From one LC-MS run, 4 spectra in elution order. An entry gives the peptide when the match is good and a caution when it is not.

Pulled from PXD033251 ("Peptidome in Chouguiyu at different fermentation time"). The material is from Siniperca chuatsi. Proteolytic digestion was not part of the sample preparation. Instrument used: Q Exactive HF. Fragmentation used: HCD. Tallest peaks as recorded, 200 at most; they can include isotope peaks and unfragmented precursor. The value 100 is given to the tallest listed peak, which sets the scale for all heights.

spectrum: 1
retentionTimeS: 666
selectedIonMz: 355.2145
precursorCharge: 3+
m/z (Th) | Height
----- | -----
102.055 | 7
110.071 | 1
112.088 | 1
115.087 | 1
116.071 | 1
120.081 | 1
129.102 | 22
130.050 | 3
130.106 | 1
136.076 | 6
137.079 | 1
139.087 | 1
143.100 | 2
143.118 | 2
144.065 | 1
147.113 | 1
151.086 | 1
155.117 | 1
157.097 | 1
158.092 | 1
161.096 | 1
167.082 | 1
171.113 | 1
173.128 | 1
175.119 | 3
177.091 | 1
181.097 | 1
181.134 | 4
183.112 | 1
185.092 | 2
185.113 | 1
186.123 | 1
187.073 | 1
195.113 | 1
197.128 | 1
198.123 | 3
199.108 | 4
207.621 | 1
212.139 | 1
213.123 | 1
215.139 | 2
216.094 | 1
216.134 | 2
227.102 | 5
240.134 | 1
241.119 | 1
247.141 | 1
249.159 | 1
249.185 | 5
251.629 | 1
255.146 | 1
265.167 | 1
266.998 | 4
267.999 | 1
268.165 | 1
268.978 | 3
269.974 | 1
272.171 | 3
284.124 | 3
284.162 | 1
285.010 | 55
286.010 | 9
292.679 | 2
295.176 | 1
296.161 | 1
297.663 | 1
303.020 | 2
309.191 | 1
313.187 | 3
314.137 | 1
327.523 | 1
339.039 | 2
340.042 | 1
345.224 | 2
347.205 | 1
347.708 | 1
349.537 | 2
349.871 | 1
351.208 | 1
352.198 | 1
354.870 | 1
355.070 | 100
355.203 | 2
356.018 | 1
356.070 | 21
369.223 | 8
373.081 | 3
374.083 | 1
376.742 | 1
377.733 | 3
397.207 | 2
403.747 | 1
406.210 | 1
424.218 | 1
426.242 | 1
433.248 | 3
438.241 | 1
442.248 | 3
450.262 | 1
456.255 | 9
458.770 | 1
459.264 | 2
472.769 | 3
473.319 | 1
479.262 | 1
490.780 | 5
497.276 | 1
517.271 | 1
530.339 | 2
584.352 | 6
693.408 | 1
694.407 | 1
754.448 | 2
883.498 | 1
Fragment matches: no assignments
Peptide candidates: no reliable match

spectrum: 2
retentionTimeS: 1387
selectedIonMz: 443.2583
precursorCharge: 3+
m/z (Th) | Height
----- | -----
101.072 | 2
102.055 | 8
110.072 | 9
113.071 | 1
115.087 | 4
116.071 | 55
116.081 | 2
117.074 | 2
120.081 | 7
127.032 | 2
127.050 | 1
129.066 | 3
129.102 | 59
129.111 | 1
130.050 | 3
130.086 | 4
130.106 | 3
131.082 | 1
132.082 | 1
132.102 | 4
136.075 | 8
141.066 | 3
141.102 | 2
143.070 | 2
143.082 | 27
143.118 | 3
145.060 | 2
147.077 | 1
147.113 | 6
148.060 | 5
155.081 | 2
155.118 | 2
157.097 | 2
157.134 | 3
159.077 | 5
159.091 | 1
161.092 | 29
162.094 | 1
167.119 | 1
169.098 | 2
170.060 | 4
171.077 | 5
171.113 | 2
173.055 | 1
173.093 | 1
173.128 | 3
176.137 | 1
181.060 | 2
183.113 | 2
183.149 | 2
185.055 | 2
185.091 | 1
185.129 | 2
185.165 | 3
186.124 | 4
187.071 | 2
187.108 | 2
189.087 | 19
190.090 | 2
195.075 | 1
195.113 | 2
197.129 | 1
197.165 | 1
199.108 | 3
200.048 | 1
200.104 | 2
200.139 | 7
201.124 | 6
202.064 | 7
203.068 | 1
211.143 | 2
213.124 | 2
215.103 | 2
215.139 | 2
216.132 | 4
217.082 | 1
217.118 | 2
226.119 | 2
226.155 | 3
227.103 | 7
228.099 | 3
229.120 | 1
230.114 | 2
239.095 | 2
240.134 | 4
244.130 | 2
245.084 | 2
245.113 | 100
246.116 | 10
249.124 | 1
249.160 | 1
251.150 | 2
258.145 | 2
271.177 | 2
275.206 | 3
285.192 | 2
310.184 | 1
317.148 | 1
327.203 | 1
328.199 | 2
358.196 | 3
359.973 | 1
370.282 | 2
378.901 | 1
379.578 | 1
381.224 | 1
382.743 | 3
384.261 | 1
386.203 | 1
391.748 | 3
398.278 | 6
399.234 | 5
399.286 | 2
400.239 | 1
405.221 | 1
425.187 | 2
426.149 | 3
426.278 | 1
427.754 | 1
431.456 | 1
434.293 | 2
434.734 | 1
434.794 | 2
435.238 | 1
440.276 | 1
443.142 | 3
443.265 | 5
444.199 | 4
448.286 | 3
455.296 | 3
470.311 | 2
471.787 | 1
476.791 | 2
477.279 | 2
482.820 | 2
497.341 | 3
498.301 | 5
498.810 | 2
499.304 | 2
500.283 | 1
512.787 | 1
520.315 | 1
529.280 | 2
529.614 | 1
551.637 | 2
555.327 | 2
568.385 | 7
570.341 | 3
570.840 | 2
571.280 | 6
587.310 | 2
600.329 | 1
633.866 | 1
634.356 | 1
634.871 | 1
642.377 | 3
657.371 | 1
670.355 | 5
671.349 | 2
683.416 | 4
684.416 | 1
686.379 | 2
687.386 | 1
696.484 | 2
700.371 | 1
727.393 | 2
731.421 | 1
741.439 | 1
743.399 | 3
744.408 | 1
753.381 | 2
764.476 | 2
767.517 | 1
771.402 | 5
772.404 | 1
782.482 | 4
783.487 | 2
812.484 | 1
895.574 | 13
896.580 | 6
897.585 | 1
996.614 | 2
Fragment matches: 102.055 Imm-E | 130.050 y1-H2O | 148.060 y1 | 161.092 a2 | 162.094 a2 isotope | 171.077 b2-H2O | 189.087 b2 | 190.090 b2 isotope | 200.104 int GAA | 227.103 y2-H2O | 228.099 b3-H2O | 230.114 int TGA | 245.113 y2 | 246.116 y2 isotope | 271.177 int AAK | 285.192 int VGK | 317.148 b4 | 328.199 int GAAK | 358.196 y3 | 384.261 int VGKV | 477.279 b11-NH3++ | 570.341 y12++ | 570.840 y12++ isotope | 587.310 b7 | 642.377 y6 | 686.379 b8 | 687.386 b8 isotope | 741.439 y7 | 743.399 b9 | 744.408 b9 isotope | 812.484 y8
Peptide candidates:
#1 STGAAKAVGKVIPE: near certain
Mods: none | Matched intensity: 31% | Backbone bonds with an ion: 9 of 13 | Protein match: Glyceraldehyde-3-phosphate dehydrogenase (D7RF66) | Residues: 208-221

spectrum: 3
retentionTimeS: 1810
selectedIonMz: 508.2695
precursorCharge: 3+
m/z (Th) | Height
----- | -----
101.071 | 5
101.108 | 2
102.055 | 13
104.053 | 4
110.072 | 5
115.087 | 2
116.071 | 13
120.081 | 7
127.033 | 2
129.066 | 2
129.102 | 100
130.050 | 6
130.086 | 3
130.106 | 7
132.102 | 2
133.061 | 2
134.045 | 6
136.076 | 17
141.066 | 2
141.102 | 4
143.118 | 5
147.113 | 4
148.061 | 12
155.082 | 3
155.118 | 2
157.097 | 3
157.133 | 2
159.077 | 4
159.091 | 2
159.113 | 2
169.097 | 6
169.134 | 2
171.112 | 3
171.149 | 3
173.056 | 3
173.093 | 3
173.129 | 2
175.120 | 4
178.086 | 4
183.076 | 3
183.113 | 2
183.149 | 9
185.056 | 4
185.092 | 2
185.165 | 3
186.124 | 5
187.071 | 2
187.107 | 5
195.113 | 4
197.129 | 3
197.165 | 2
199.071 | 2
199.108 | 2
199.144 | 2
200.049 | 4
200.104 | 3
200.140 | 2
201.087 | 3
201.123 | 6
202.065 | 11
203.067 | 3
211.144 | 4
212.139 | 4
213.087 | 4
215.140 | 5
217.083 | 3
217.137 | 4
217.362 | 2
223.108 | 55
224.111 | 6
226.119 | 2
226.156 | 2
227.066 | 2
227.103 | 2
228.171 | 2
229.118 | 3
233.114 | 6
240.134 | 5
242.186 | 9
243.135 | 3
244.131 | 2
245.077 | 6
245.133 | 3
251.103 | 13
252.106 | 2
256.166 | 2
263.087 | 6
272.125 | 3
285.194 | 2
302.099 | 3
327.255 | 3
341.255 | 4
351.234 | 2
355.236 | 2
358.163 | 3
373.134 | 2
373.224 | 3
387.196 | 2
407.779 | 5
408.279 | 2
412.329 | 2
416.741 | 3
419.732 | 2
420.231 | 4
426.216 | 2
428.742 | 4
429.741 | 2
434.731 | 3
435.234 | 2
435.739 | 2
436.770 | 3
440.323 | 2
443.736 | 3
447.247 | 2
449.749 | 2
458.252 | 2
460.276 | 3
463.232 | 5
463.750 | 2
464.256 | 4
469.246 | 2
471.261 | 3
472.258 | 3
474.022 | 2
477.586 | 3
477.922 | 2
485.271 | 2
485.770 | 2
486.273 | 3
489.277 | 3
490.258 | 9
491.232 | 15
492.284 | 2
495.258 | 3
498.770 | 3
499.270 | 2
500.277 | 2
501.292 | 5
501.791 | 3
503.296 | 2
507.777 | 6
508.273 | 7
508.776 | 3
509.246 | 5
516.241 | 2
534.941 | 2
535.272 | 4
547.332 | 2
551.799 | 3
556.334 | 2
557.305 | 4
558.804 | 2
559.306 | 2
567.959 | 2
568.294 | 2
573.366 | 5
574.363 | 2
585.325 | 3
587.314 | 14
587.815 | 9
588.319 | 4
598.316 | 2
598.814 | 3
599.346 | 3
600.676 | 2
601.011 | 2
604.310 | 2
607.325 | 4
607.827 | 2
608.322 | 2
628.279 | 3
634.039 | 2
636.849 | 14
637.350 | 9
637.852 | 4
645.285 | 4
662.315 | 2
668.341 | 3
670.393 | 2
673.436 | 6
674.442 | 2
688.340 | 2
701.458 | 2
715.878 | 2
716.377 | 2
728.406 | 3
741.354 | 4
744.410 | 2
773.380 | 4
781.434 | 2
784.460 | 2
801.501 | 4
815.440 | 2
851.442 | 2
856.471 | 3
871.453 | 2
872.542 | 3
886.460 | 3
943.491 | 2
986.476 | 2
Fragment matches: 101.071 Imm-Q | 101.108 Imm-K | 102.055 Imm-E | 132.102 y1 | 136.076 Imm-Y | 223.108 a2 | 224.111 a2 isotope | 251.103 b2 | 252.106 b2 isotope | 272.125 int VGD | 285.194 y5-NH3++ | 302.099 int GDE | 373.134 int GDEA | 436.770 y8++ | 492.284 y9-H2O++ | 501.292 y9++ | 501.791 y9++ isotope | 558.804 y10++ | 559.306 y10++ isotope | 587.314 y11++ | 587.815 y11++ isotope | 588.319 y11++ 2nd isotope | 636.849 y12++ | 637.350 y12++ isotope | 637.852 y12++ 2nd isotope | 673.436 y6 | 674.442 y6 isotope | 801.501 y7
Peptide candidates:
#1 SYVGDEAQSKRGIL: very likely
Mods: none | Matched intensity: 24% | Backbone bonds with an ion: 8 of 13

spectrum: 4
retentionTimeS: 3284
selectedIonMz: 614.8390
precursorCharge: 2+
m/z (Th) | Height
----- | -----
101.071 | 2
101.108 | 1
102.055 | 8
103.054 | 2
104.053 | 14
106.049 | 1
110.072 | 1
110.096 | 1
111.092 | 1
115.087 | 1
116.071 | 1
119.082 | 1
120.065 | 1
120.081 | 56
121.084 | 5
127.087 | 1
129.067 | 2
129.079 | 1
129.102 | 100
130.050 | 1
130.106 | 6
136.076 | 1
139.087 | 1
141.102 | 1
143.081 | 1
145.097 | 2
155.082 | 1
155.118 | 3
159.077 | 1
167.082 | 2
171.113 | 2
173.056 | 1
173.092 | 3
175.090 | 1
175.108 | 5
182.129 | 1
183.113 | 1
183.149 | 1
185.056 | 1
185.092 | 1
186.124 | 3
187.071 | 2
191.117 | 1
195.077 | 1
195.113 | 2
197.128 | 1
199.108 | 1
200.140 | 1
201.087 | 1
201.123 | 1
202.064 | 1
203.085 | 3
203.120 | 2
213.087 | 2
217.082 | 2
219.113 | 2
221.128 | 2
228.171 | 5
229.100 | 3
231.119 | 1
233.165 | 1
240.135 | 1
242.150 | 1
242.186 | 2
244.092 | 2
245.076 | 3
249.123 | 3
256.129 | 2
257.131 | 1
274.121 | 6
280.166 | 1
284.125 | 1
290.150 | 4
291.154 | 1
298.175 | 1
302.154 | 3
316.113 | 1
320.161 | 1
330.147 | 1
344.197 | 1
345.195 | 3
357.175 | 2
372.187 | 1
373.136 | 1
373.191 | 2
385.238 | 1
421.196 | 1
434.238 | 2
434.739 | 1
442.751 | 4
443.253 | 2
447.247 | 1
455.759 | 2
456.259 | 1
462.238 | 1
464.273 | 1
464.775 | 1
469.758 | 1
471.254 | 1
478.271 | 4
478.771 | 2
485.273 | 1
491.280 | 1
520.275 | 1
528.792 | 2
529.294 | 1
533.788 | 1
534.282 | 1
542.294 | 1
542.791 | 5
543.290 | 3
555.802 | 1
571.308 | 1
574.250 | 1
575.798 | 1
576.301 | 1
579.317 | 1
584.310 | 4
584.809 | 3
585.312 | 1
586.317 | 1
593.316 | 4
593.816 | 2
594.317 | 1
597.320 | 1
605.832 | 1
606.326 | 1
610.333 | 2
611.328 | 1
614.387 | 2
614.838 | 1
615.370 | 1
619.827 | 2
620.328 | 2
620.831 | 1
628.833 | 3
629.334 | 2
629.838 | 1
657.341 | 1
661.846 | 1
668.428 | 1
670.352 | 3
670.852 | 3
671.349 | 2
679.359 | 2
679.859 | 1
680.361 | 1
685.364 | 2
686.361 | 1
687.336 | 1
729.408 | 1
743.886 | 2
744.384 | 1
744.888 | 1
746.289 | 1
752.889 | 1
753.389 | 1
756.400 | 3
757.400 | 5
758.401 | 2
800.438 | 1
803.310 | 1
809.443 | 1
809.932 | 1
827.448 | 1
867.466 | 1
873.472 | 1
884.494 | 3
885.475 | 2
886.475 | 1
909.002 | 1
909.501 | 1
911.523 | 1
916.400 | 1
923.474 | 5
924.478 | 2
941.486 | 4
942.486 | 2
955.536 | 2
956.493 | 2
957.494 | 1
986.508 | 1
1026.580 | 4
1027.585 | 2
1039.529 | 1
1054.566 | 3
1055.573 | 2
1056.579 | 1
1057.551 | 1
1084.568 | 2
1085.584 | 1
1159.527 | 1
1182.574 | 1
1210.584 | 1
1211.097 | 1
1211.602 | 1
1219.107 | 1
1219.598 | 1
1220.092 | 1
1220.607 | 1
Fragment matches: 120.081 Imm-F | 121.084 Imm-F isotope | 159.077 a2 | 175.108 y2 | 187.071 b2 | 256.129 a3 | 257.131 a3 isotope | 280.166 int PSI-H2O | 284.125 b3 | 298.175 int PSI | 344.197 int VFP | 462.238 b9-H2O++ | 464.273 y9-H2O++ | 464.775 y9-H2O++ isotope | 605.832 precursor-H2O++ | 606.326 precursor-NH3++ | 610.333 b6 | 614.838 precursor++ | 729.408 a7 | 757.400 b7 | 758.401 b7 isotope | 923.474 b9-H2O | 924.478 b9-H2O isotope | 941.486 b9 | 942.486 b9 isotope | 1026.580 a10 | 1027.585 a10 isotope | 1054.566 b10 | 1055.573 b10 isotope | 1056.579 b10 2nd isotope
Peptide candidates:
#1 DAPRAVFPSIVG: toss-up